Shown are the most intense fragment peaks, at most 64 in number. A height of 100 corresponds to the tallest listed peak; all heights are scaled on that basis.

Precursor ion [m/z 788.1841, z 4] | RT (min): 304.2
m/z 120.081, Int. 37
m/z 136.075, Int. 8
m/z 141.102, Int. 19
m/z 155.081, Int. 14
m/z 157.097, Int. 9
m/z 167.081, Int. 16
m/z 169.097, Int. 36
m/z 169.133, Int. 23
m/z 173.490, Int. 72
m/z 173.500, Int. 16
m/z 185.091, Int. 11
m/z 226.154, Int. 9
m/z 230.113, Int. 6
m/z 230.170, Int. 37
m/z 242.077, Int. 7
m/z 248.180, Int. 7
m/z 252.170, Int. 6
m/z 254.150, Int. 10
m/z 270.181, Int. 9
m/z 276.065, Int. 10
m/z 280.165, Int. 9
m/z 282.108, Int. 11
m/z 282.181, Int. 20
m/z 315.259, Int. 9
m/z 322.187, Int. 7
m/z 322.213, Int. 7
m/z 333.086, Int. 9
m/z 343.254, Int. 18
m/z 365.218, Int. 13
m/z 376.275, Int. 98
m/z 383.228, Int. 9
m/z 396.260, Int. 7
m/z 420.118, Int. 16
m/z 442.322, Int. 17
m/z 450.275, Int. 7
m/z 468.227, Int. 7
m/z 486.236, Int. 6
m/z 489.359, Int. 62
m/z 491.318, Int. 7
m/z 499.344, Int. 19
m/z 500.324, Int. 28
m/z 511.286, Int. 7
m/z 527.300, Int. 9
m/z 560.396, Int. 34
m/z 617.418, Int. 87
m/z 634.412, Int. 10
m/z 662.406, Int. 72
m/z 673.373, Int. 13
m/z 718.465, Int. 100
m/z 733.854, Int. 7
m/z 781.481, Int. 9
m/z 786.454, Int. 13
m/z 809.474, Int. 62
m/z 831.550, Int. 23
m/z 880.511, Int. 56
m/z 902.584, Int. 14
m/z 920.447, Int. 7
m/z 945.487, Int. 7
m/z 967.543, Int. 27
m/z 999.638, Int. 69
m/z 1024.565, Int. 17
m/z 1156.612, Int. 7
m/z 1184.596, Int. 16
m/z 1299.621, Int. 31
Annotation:
ion	m/z
y(5)	718.465
y(1)	376.275
y(4)	617.418
b(4)	662.406
y(8)	999.638
b(5)	809.474
y(2)	489.359
b(6)	880.511
imm. F	120.081
tag ion	230.170
PA internal	169.097
y(3)	560.396
b(10)	1299.621
y(8)(2+)	500.324
b(7)	967.543
y(6)	831.550
PAI internal	282.181
PA-28 internal	141.102
b(3)	499.344
b(1)	343.254
b(8)	1024.565
b(2)	442.322
SGC[+57.0215]D internal	420.118
b(9)	1184.596
PS-18 internal	167.081
GP internal	155.081
y(7)	902.584
PVPA internal	365.218
PS internal	185.091
C[+57.0215]D internal	276.065
a(4)	634.412
GPV internal	254.150
PAIT internal	383.228
a(1)	315.259
GC[+57.0215]D internal	333.086
a(5)	781.481
VG internal	157.097
imm. Y	136.075
PAITGA internal	511.286
y(8)-18(2+)	491.318
TGA internal	230.113
PSIMG internal	486.236
Possible identities:
* [+229.1629]-IVGYFASGC[+57.0215]DPSIMGIGPVPAITGALK[+229.1629] (confidence 0.99)
Theoretical neutral mass: 3148.7070 Da
Bonds covered: 18 of 26
From protein: Acetyl-CoA acyltransferase 2 (ACAA2, A0A8D0NUH5)
Species: Sus scrofa
Order not shown by the fragments: P11-V19

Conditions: Derived from Sus scrofa domesticus. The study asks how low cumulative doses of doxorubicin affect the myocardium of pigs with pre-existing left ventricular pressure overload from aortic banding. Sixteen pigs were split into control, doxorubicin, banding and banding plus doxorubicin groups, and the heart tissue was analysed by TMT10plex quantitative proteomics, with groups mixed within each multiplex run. Protease: trypsin. Mass spectrometer: Orbitrap Fusion. Fragmentation method: HCD.